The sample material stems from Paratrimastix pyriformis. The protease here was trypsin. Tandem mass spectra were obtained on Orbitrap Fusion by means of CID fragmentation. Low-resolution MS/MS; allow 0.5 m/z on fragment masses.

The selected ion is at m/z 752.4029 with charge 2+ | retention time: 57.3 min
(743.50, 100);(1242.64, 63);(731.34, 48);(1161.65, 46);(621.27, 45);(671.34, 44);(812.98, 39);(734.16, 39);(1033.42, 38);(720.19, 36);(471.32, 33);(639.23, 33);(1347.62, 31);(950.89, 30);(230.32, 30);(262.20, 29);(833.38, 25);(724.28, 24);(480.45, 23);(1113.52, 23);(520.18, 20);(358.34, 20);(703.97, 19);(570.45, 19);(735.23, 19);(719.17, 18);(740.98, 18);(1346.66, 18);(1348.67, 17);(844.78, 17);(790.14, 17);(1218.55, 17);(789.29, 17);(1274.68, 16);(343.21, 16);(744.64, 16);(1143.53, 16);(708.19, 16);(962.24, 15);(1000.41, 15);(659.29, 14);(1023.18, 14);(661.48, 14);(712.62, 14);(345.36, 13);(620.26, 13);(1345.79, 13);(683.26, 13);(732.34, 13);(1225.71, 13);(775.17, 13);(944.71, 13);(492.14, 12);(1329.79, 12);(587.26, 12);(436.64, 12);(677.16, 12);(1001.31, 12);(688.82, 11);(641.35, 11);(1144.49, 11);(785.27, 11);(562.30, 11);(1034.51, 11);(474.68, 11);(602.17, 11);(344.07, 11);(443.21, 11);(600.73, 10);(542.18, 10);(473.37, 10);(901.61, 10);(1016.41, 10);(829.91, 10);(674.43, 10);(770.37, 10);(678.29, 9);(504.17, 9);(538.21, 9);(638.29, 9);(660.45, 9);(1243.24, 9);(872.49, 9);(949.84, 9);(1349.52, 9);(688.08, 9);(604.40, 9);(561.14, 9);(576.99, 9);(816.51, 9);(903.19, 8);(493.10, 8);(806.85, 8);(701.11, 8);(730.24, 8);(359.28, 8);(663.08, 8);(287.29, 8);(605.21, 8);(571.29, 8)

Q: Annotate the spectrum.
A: y2 +SR (262.20); y4 +LE (504.17); y7 +NSQ (833.38); y9 +AE (1033.42); y10 +Q (1161.65); b1 +(+229.16)-L (343.21); b2 +Q (471.32); b4 +AE (671.34); b6 +NS (872.49); b7 +Q (1000.41); b8 +L (1113.52); b9 +E (1242.64); y9-17 (1016.41); y10-18 (1143.53); a2 (443.21); p-18(2+) (743.50); b7 13C (1001.31); y9 13C (1034.51)

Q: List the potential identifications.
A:
  (+229.16)-LQAENSQLESR, probability 99%